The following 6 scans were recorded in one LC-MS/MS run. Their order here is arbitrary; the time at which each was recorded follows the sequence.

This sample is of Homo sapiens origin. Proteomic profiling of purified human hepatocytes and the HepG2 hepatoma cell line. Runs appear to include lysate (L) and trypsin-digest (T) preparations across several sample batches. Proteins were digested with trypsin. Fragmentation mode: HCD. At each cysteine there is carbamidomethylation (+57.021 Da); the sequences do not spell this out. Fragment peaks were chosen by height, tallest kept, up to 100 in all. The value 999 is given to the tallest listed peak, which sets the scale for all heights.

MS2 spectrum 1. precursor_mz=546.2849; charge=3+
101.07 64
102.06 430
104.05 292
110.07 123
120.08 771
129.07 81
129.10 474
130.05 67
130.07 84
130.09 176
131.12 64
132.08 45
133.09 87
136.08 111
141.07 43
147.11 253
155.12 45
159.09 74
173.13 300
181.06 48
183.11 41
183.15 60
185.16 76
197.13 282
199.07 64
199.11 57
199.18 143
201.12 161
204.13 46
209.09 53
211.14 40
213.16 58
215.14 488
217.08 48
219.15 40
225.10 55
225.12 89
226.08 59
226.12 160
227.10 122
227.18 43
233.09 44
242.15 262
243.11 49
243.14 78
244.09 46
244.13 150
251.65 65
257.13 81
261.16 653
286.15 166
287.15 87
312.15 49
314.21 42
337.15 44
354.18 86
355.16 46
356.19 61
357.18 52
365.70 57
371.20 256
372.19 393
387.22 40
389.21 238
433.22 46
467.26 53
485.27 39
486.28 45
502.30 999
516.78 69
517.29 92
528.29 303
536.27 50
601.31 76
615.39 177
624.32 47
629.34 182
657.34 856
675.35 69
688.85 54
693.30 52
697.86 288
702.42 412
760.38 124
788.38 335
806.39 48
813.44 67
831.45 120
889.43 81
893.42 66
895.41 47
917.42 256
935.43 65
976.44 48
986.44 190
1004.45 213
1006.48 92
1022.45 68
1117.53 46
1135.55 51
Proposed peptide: ELFREMESILQNK
Probability correct: 99%
Interpreted peaks: y1 +K = 147.11, y2 +N = 261.16, y3 +Q = 389.21, y4 +L = 502.30, y4^2+ = 251.65, y5 +I = 615.39, y6 +S = 702.42, y7 +E = 831.45, y10^2+ +REM = 624.32, y11^2+ +F = 697.86, b2 +EL = 243.14, b5 +FRE = 675.35, b6 +M = 806.39, b7 +E = 935.43, b8 +S = 1022.45, b9 +I = 1135.55, b11^2+ +LQ = 688.85, y1-H2O = 129.10, y1-NH3 = 130.09, y2-NH3 = 244.13, y3-H2O = 371.20, y4-NH3 = 485.27, y7-H2O = 813.44, b2-H2O = 225.12, b3-H2O = 372.19, b4-H2O = 528.29, b5-H2O = 657.34, b6-H2O = 788.38, b7-H2O = 917.42, b8-H2O = 1004.45, b9-H2O = 1117.53, a1 = 102.06, a2 = 215.14, int. SI-CO = 173.13, int. SI-H2O = 183.11, int. ES-H2O = 199.07, int. IL-CO = 199.18, int. SI = 201.12, int. ES = 217.08, int. IL = 227.18, int. LQ = 242.15, int. QN = 243.11, int. RE = 286.15, int. SIL = 314.21, int. LQN = 356.19, int. FRE = 433.22, Q immonium = 101.07, M immonium = 104.05, F immonium = 120.08
Retention time: 158.6 min

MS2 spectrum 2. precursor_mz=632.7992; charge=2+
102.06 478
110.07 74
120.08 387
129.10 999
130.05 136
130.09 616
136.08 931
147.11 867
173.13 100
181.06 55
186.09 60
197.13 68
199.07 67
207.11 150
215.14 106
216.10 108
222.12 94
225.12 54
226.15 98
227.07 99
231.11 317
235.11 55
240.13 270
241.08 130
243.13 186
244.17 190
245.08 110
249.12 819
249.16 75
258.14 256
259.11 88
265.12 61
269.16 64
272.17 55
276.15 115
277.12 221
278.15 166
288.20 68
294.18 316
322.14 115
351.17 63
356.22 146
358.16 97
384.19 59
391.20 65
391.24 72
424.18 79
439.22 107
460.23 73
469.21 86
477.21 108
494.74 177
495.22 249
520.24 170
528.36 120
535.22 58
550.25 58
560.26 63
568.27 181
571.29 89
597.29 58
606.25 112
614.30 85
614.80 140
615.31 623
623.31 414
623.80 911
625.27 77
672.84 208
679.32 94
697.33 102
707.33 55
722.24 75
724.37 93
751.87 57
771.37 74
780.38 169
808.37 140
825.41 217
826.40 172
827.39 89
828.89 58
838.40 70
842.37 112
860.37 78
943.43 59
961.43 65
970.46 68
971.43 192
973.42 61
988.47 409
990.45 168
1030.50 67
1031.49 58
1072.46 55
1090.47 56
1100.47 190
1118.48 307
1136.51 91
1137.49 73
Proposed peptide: EFYTREYEK
Probability correct: 99%
Interpreted peaks: y1 +K = 147.11, y2 +E = 276.15, y3 +Y = 439.22, y5 +RE = 724.37, y6 +T = 825.41, y7 +Y = 988.47, y7^2+ = 494.74, y8^2+ +F = 568.27, b2 +EF = 277.12, b5 +YTR = 697.33, b7^2+ +EY = 495.22, b8 +E = 1118.48, y1-H2O = 129.10, y1-NH3 = 130.09, y2-H2O = 258.14, y4-H2O = 550.25, y5-NH3 = 707.33, y7-H2O = 970.46, b2-H2O = 259.11, b5-H2O = 679.32, b6-H2O = 808.37, b7-H2O = 971.43, b8-H2O = 1100.47, a1 = 102.06, a2 = 249.12, prec-H2O^2+ = 623.80, int. YT = 265.12, F immonium = 120.08, Y immonium = 136.08
Retention time: 44.9 min

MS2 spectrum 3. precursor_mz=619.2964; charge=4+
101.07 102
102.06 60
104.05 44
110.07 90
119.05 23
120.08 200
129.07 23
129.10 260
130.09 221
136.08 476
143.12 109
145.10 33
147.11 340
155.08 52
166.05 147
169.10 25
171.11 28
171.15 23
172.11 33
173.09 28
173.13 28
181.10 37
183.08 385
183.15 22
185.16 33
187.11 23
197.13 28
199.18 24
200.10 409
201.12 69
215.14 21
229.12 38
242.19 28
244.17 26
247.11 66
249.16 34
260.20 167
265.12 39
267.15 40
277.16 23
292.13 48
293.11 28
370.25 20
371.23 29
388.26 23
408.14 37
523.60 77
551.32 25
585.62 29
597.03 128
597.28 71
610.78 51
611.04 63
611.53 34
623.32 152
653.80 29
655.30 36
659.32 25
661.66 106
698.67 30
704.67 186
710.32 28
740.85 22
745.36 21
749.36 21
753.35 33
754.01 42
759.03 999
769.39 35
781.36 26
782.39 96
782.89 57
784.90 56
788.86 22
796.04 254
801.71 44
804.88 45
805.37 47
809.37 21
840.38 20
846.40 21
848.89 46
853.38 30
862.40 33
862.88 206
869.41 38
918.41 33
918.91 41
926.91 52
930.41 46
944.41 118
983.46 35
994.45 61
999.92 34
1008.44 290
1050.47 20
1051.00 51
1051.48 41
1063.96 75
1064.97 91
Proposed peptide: AQYEDIAN(+0.98)RSRAEAESMYQIK
Probability correct: 99%
Interpreted peaks: y1 +K = 147.11, y2 +I = 260.20, y3 +Q = 388.26, y4 +Y = 551.32, y6 +SM = 769.39, y13^2+ = 784.90, y13^3+ = 523.60, y15^3+ +AN(+0.98) = 585.62, y16^3+ +I = 623.32, y17^3+ +D = 661.66, y18^3+ +E = 704.67, y19^3+ +Y = 759.03, y20^3+ +Q = 801.71, b2 +AQ = 200.10, b13^2+ = 753.35, b15^2+ +AE = 853.38, y1-H2O = 129.10, y1-NH3 = 130.09, y2-H2O = 242.19, y3-H2O = 370.25, y3-NH3 = 371.23, y15-NH3^2+ = 869.41, y17-NH3^2+ = 983.46, b2-NH3 = 183.08, a2 = 172.11, int. DI-CO = 201.12, int. DI = 229.12, int. YE-CO = 265.12, int. QY = 292.13, int. YE = 293.11, int. YED = 408.14, Q immonium = 101.07, E immonium = 102.06, M immonium = 104.05, Y immonium = 136.08
Retention time: 114.7 min

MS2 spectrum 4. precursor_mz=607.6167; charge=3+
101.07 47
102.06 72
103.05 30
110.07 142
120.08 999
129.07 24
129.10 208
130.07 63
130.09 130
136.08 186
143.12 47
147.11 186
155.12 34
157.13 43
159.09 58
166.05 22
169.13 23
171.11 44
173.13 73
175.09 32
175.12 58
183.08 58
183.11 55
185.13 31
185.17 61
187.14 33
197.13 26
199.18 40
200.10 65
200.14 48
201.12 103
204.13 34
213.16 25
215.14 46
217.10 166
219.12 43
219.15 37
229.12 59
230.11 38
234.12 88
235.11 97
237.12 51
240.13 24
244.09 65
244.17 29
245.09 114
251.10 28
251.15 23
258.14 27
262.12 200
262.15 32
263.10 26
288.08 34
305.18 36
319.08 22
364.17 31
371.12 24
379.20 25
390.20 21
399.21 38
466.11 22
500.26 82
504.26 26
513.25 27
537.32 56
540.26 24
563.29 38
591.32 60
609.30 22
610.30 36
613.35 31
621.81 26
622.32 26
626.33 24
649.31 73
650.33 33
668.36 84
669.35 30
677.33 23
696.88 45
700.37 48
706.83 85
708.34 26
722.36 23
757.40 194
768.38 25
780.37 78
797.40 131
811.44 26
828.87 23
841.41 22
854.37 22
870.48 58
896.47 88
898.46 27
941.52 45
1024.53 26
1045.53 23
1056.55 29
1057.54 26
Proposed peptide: FNFN(+0.98)GDTQVEMSFRK
Probability correct: 99%
Interpreted peaks: y1 +K = 147.11, y4 +SFR = 537.32, y5 +M = 668.36, y6 +E = 797.40, y7 +V = 896.47, y8 +Q = 1024.53, y9^2+ +T = 563.29, y11^2+ +GD = 649.31, y12^2+ +N(+0.98) = 706.83, y13^2+ +F = 780.37, b2 +FN = 262.12, y1-H2O = 129.10, y1-NH3 = 130.09, y6-H2O^2+ = 390.20, y8-NH3^2+ = 504.26, b2-NH3 = 245.09, b14-H2O^2+ = 828.87, a2 = 234.12, int. N(+0.98)GD = 288.08, Q immonium = 101.07, E immonium = 102.06, F immonium = 120.08
Retention time: 116.6 min

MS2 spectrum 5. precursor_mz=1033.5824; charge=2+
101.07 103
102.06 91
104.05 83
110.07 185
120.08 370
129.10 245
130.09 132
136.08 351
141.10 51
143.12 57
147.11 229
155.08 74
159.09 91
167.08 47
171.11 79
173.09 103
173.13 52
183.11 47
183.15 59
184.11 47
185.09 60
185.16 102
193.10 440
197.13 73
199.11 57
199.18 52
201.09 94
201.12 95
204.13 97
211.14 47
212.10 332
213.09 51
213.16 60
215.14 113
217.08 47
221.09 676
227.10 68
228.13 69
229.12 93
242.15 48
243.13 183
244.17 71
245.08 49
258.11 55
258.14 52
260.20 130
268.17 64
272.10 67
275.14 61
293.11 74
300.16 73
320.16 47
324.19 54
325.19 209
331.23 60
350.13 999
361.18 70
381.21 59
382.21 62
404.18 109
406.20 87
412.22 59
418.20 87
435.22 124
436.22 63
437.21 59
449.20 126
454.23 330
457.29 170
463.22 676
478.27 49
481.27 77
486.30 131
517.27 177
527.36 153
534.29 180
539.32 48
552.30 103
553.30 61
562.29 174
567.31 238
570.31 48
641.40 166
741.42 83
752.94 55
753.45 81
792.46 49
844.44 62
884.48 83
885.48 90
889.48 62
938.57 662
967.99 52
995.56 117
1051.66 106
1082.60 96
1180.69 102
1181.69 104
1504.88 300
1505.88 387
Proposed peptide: GYELVPNLEIPTVNPVAIK
Probability correct: 99%
Interpreted peaks: y1 +K = 147.11, y2 +I = 260.20, y3 +A = 331.23, y5 +PV = 527.36, y6 +N = 641.40, y9 +PTV = 938.57, y10 +I = 1051.66, y11 +E = 1180.69, y14 +PNL = 1504.88, y14^2+ = 752.94, b2 +GY = 221.09, b3 +E = 350.13, b4 +L = 463.22, b5 +V = 562.29, y1-H2O = 129.10, y1-NH3 = 130.09, a2 = 193.10, a4 = 435.22, a5 = 534.29, int. PVA = 268.17, int. PNL = 325.19, int. NPVA = 382.21, int. YEL = 406.20, int. PTVN = 412.22, int. PNLE = 454.23, int. PNLEI = 567.31, E immonium = 102.06, Y immonium = 136.08, y11 isotope = 1181.69, y14 isotope = 1505.88
Retention time: 207.7 min

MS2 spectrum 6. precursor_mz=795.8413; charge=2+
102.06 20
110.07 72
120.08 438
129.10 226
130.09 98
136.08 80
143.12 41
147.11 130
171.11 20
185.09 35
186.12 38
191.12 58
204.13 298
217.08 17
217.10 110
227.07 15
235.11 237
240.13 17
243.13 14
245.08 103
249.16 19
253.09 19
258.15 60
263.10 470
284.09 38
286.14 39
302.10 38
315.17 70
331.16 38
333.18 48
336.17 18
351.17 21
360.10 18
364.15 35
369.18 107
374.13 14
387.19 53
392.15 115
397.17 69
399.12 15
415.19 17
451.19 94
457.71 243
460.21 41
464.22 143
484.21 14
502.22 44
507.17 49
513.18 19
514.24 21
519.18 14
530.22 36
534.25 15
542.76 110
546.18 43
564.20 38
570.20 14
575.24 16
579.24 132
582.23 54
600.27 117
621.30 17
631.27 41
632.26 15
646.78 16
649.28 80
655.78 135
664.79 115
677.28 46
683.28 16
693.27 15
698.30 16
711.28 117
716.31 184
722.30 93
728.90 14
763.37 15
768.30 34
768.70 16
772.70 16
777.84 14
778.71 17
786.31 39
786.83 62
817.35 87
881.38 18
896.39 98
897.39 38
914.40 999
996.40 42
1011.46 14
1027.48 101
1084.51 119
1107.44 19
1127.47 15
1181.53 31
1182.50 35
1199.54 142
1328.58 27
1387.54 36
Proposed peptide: FDEN(+0.98)GLPTHDMEGK
Probability correct: 99%
Interpreted peaks: y1 +K = 147.11, y2 +G = 204.13, y3 +E = 333.18, y4 +M = 464.22, y5 +D = 579.24, y6 +H = 716.31, y7 +T = 817.35, y8 +P = 914.40, y8^2+ = 457.71, y9 +L = 1027.48, y9^2+ = 514.24, y10 +G = 1084.51, y10^2+ = 542.76, y11 +N(+0.98) = 1199.54, y11^2+ = 600.27, y12 +E = 1328.58, y12^2+ = 664.79, y13^2+ +D = 722.30, b2 +FD = 263.10, b3 +E = 392.15, b4 +N(+0.98) = 507.17, b5 +G = 564.20, b6 +L = 677.28, b10 = 1127.47, b12 +ME = 1387.54, y1-H2O = 129.10, y1-NH3 = 130.09, y2-H2O = 186.12, y3-H2O = 315.17, y6-H2O = 698.30, y8-H2O = 896.39, y8-NH3 = 897.39, y11-H2O = 1181.53, y11-NH3 = 1182.50, y12-H2O^2+ = 655.78, b3-H2O = 374.13, b5-H2O = 546.18, a2 = 235.11, a3 = 364.15, a6 = 649.28, prec-H2O^2+ = 786.83, int. GL-CO = 143.12, int. GL = 171.11, int. DE-CO = 217.08, int. DE-H2O = 227.07, int. DE = 245.08, int. HD = 253.09, int. EN(+0.98)G-H2O = 284.09, int. N(+0.98)GL = 286.14, int. EN(+0.98)G = 302.10, int. PTH = 336.17, int. DEN(+0.98) = 360.10, int. EN(+0.98)GL = 415.19, int. PTHD = 451.19, int. HDME = 513.18, int. PTHDM = 582.23, int. PTHDME = 711.28, E immonium = 102.06, H immonium = 110.07, F immonium = 120.08
Retention time: 68.1 min